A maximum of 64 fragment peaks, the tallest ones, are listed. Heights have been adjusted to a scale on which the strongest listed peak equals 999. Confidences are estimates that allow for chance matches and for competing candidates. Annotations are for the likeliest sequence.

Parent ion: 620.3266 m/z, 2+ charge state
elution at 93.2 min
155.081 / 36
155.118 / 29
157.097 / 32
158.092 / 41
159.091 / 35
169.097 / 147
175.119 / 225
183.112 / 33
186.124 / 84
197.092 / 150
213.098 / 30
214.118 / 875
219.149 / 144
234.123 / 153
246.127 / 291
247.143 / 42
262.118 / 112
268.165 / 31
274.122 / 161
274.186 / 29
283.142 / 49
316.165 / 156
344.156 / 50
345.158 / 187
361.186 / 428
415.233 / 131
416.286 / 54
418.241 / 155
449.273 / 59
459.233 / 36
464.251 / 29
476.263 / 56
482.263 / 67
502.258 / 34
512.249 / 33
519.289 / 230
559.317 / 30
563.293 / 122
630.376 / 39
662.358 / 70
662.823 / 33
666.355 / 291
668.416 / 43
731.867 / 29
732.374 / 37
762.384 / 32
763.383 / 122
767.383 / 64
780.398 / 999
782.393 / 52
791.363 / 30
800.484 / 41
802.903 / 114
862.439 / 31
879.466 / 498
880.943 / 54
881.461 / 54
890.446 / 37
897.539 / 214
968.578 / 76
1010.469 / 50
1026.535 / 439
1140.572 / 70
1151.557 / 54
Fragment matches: {"175.119": "y1 +R", "274.186": "y2 +V", "418.241": "y4 +GS", "519.289": "y5 +T", "666.355": "y6 +F", "780.398": "y7 +N", "879.466": "y8 +V", "1026.535": "y9 +F", "1140.572": "y10 +N", "214.118": "b2 +VN", "361.186": "b3 +F", "158.092": "y1-NH3", "502.258": "y5-NH3", "762.384": "y7-H2O", "862.439": "y8-NH3", "197.092": "b2-NH3", "344.156": "b3-NH3", "186.124": "a2", "219.149": "int(FV-CO)", "234.123": "int(NF-CO)", "247.143": "int(FV)", "262.118": "int(NF)"}
Peptide matches:
- VNFVNFTGSVR 99%
Modifications: none | Chemical formula: C56H86N16O16 | Mass error: -1.7 ppm | Share of listed intensity explained: 63% | Backbone bonds with an ion: 9 of 10 | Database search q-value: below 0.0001 | Precursor neutral mass: 1238.639 Da

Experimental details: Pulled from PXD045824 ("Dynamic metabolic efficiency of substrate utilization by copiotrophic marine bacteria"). The study covers Alteromonas macleodii and Ruegeria pomeroyi DSS-3. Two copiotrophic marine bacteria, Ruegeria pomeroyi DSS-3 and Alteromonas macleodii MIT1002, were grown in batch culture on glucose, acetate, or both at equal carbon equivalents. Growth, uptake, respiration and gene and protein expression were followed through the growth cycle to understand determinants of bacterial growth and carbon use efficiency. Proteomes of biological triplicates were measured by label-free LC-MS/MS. The sample: strain: DSS-3; material: cells; medium: acetate. The peptides come from proteins digested with trypsin. Acquired on Orbitrap Fusion.